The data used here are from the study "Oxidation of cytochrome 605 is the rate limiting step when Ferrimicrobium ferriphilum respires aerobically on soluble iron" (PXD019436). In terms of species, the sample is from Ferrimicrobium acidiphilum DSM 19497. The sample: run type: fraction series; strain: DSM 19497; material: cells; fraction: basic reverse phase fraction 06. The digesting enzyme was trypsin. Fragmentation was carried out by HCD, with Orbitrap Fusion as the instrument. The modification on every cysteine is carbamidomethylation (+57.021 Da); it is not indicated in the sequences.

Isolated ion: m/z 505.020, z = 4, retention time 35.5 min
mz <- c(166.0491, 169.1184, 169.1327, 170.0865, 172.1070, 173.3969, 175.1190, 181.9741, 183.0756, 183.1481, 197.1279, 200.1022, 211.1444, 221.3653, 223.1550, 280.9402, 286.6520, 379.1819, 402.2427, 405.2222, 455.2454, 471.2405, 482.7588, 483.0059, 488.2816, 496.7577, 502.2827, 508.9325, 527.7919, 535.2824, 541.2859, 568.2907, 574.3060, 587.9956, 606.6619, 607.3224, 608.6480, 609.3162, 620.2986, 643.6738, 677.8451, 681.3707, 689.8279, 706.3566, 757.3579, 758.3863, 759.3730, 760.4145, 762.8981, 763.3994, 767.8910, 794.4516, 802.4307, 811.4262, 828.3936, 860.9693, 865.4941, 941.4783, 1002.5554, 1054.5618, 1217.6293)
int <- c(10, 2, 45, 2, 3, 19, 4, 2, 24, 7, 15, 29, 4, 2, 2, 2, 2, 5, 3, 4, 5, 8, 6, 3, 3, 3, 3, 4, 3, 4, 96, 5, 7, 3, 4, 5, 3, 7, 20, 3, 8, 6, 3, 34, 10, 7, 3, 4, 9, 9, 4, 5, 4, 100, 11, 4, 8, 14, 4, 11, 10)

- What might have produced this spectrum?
  #1 AQPVPIGHYLLAHGWAMR: very high, 99%

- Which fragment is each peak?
  175.1190 y1, 620.2986 y5, 757.3579 y6, 379.1819 y6++, 828.3936 y7, 941.4783 y8, 471.2405 y8++, 1054.5618 y9, 1217.6293 y10, 609.3162 y10++, 677.8451 y11++, 706.3566 y12++, 762.8981 y13++, 508.9325 y13+++, 811.4262 y14++, 541.2859 y14+++, 574.3060 y15+++, 606.6619 y16+++, 455.2454 y16++++, 200.1022 b2, 183.0756 b2-NH3, 172.1070 a2, 169.1327 PV-CO internal, 183.1481 PI-CO internal, 197.1279 PV internal, 211.1444 PI internal, 405.2222 PIGH internal, 568.2907 PIGHY internal, 681.3707 PIGHYL internal, 763.3994 y13++ M+1